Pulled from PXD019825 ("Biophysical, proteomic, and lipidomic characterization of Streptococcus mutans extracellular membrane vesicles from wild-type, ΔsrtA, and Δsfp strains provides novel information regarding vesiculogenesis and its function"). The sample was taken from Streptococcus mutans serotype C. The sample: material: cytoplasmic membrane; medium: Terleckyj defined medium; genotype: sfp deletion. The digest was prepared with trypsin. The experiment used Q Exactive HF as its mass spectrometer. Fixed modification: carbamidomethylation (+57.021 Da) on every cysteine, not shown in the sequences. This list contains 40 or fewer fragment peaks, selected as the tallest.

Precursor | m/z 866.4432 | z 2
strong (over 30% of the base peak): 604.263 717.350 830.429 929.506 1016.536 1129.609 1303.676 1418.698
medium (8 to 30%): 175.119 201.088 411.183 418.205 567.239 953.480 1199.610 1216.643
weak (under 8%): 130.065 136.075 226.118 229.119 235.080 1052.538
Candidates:
- EALDSSLSVIIADNER - 99%
Elemental formula: C72H122N20O29
Calculated mass: 1730.8687 Da
Precursor mass error: +1.8 ppm
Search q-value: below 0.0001
Protein match: Alanine--tRNA ligase (alaS, A0AAX1K557)
Residues: 466-481
Taxon: Streptococcus mutans
Precursor neutral mass: 1730.872 Da
Explained peaks: 175.119 y1; 201.088 b2; 229.119 int. LD; 411.183 b4-H2O; 418.205 y3; 604.263 y5; 717.350 y6; 830.429 y7; 929.506 y8; 1016.536 y9; 1129.609 y10; 1199.610 y11-NH3; 1216.643 y11; 1303.676 y12; 1418.698 y13